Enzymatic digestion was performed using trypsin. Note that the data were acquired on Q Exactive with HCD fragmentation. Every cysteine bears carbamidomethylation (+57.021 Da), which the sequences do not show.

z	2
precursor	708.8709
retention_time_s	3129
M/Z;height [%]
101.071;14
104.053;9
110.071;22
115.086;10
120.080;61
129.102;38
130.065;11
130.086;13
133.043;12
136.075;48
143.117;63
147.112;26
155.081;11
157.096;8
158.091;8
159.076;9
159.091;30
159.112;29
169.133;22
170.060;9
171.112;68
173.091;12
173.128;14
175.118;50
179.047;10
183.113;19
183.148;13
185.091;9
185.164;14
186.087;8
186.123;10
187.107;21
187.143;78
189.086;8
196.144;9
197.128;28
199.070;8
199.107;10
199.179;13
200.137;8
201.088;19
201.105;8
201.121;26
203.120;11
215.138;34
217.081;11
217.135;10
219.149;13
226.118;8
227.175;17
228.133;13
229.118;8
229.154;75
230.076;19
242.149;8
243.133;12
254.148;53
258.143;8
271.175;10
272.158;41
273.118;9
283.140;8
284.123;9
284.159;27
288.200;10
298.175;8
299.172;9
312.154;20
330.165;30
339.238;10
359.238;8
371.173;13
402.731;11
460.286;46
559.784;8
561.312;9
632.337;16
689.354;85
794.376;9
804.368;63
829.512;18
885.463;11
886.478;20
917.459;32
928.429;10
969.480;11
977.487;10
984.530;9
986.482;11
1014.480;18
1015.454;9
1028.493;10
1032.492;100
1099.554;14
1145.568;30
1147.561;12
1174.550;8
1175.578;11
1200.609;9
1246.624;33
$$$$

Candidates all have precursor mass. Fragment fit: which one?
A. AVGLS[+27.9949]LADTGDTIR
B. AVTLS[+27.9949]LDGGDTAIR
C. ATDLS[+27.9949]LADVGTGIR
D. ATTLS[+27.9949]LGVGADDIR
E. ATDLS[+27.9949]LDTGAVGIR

B.

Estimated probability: 90%
Fragment ions: a2 143.117 | y1-17 158.091 | b2 171.112 | y1 175.118 | internal-DGG 230.076 | b3-18 254.148 | y2-17 271.175 | b3 272.158 | y2 288.200 | internal-TLS[+27.9949]-18 312.154 | internal-TLS[+27.9949] 330.165 | y3 359.238 | y4 460.286 | y6 632.337 | y7 689.354 | y9 917.459 | y10-18 1014.480 | y10-17 1015.454 | y10 1032.492 | y11 1145.568 | y12 1246.624